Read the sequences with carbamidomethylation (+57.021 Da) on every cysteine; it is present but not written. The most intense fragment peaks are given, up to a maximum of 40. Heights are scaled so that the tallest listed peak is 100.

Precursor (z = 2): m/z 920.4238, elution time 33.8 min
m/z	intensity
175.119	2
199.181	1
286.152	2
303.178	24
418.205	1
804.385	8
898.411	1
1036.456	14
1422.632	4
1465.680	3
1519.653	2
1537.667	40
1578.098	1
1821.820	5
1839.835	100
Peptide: ILANTQEEDSAVEDQR plus a sodium ion in place of a proton (+21.982 Da), site not determined
How sure: 40%
Next best: another sequence or form [60%]
Neutral mass: 1838.833 Da
Explained peaks:
175.119	2	y1
199.181	1	a2
286.152	2	y2-NH3
303.178	24	y2
418.205	1	y3
804.385	8	y7
898.411	1	?
1036.456	14	b9
1422.632	4	b13
1465.680	3	?
1519.653	2	b14-H2O
1537.667	40	b14
1578.098	1	?
1821.820	5	?
1839.835	100	prec

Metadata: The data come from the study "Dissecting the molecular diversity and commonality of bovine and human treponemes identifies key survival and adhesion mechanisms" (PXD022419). The sample: organism: Treponema phagedenis; material: cell pellet. The proteins had been digested by trypsin. Run on Q Exactive.